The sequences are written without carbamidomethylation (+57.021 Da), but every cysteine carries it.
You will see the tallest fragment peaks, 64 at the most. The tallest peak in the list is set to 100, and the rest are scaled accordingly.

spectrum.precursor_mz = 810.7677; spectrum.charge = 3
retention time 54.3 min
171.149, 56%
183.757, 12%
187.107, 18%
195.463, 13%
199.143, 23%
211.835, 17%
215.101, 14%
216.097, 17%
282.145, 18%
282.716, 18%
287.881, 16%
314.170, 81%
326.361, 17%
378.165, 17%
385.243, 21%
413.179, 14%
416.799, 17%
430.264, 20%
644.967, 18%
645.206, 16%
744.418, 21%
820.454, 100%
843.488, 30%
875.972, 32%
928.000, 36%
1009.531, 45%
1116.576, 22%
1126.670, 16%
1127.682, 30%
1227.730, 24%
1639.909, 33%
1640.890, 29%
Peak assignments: 171.149 -> a2, 187.107 -> int VD-CO, 199.143 -> b2, 215.101 -> int VD, 216.097 -> int SQ, 314.170 -> b3, 378.165 -> int DVY, 385.243 -> int TALV, 413.179 -> int PEW, 430.264 -> y4, 744.418 -> y7, 820.454 -> y15²⁺, 843.488 -> y8, 875.972 -> y16-NH3²⁺, 928.000 -> y17²⁺, 1009.531 -> y18²⁺, 1116.576 -> y20²⁺, 1126.670 -> y11, 1227.730 -> y12, 1639.909 -> y15
Match: VVDVYSQPEWTALVVAKDSPVK 90%
Mods: none; Error: -1.2 ppm; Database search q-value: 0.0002; Source protein: Putative aliphatic sulfonates-binding protein (MSMEI_0535, I7G200); Organism: Mycolicibacterium smegmatis

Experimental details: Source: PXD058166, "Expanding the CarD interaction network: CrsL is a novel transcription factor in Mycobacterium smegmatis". The specimen is from Mycolicibacterium smegmatis. The sample: material: cells; genotype: wild type (untagged); time: stationary phase (24 h); medium: Middlebrook 7H9 with 0.2% glycerol and 0.05% Tween 80; extract: anti-FLAG immunoprecipitation eluate. The sample was digested using trypsin. The instrument was Orbitrap Fusion Lumos, and the fragmentation method was HCD.